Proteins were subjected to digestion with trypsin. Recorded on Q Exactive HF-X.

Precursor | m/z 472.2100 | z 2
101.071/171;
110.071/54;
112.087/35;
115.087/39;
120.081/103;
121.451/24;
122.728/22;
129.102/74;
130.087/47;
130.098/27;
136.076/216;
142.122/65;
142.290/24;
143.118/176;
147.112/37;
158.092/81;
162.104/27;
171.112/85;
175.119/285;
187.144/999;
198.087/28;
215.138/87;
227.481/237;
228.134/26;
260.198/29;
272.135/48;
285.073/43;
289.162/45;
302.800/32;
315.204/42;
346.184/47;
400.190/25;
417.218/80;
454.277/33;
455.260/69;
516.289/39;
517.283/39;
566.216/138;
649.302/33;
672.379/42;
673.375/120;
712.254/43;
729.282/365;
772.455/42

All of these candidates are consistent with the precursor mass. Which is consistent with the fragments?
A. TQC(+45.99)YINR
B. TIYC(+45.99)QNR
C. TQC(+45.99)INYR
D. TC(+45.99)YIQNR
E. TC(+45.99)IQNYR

B, that is, TIYC(+45.99)QNR.

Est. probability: 99%
Ions assigned: a2 at 187.144; y5 at 729.282; y1 at 175.119; immonium Y at 136.076; immonium Q at 101.071; y4 at 566.216; b2 at 215.138; y1-17 at 158.092; y3 at 417.218; y2-17 at 272.135; y2 at 289.162; y5-17 at 712.254; immonium R-17 at 112.087; y3-17 at 400.190